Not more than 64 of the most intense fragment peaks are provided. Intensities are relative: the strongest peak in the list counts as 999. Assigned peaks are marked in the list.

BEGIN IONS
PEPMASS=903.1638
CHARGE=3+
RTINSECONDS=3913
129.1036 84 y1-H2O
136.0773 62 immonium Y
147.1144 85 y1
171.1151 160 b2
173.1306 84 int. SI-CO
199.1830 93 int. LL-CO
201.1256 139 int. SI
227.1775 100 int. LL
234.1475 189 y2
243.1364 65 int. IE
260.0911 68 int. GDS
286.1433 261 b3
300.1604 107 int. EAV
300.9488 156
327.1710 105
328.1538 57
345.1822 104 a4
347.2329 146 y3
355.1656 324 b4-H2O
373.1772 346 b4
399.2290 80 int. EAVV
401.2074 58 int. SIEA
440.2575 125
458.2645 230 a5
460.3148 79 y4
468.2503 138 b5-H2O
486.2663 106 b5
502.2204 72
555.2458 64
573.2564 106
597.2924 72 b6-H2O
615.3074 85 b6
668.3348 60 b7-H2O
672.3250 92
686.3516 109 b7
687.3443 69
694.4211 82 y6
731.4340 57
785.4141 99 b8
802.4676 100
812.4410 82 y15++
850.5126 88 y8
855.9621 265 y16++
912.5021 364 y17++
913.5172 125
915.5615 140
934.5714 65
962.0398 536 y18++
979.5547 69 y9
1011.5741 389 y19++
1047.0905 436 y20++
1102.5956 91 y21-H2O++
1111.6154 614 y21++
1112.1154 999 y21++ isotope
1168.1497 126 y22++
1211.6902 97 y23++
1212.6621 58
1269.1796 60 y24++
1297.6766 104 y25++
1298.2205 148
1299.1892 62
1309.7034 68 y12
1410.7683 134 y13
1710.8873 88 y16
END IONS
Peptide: IGDSIEAVVISNVTSDKEGVAYLLSK, confident
PTMs: none
Calculated mass: 2706.4327 Da
Bond coverage: 20 of 25
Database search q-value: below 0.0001
Protein's organism: Leuconostoc gelidum
Precursor neutral mass: 2706.470 Da
Order not shown by the fragments: N12-V13, S15-K17, G19-V20, A21-Y22

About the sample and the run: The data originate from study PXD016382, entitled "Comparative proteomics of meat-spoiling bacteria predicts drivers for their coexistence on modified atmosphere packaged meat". Five meat-spoiling bacteria (Brochothrix thermosphacta and four lactic acid bacteria of the genera Carnobacterium and Leuconostoc) were grown in a meat simulation medium under constant aeration with air, 100% N2, 30% CO2/70% O2 or 30% CO2/70% N2. The study asks how oxygen and carbon dioxide reshape each species' proteome, using label-free quantitative proteomics of exponential-phase cells from triplicate cultures. The sample: material: bacterial cells; medium: meat simulation medium; time: exponential growth phase. Proteolytic enzyme: trypsin. Instrument used: Q Exactive HF-X. Fragmentation used: HCD.